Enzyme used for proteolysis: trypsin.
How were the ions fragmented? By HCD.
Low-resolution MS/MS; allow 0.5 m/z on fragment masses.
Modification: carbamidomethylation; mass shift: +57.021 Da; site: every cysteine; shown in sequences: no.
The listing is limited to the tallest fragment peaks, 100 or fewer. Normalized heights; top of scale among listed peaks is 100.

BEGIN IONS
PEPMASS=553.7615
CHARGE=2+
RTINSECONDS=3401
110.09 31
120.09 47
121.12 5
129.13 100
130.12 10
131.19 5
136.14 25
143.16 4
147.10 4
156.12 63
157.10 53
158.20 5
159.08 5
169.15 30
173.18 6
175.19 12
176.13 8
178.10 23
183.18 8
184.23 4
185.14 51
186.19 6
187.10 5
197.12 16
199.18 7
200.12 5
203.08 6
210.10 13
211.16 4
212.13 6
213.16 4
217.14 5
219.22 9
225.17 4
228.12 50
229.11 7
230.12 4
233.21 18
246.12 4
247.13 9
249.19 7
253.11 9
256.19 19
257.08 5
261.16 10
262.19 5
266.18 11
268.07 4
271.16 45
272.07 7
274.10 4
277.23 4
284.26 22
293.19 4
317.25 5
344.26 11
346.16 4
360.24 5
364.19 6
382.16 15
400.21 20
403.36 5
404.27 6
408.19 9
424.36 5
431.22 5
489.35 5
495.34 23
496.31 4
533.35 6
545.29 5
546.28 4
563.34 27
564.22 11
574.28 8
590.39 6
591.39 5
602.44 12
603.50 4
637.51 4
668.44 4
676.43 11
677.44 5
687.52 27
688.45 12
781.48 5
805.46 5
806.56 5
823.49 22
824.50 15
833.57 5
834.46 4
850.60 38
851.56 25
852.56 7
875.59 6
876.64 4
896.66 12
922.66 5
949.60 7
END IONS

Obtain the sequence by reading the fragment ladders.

In neutral form, the 2+ precursor at m/z 553.7615 has a mass of 1105.508 Da.

Take water plus a proton (19.018) as the start and read the y series from the C-terminus:
y1 156.12: +137.10 = H
y2 271.16: +115.04 = D
y3 400.21: +129.05 = E
y4 563.34: +163.13 = Y
y5 676.43: +113.09 = L/I
y6 823.49: +147.06 = F
What remains between the final y ion and the whole peptide (MH+)? 283.03 = a gap consistent with P + W

Take a proton (1.007) as the start and read the b series from the N-terminus:
b2 185.14: +184.13 = a gap consistent with A + L/I, or P + S
b3 284.26: +99.12 = V
b4 431.22: +146.96 = F

The steps fix <184.13>VFLYEDH, where a mass stands for residues that they leave open. Leu and Ile weigh the same, so both are written L.

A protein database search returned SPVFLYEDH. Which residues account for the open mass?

SP accounts for the 184.13 gap (calc. 184.085).
The peptide's calculated mass is 1105.508 Da.

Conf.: confident, 99%
Ions assigned: imm(H) 110.09, imm(F) 120.09, imm(Y) 136.14, y1 156.12, b2 185.14, y2-H2O 253.11, a3 256.19, b3-H2O 266.18, y2 271.16, b3 284.26, y3-H2O 382.16, y3 400.21, b4 431.22, y4 563.34, y4 13C 564.22, y5 676.43, y5 13C 677.44, y6-H2O 805.46, y6 823.49, y6 13C 824.50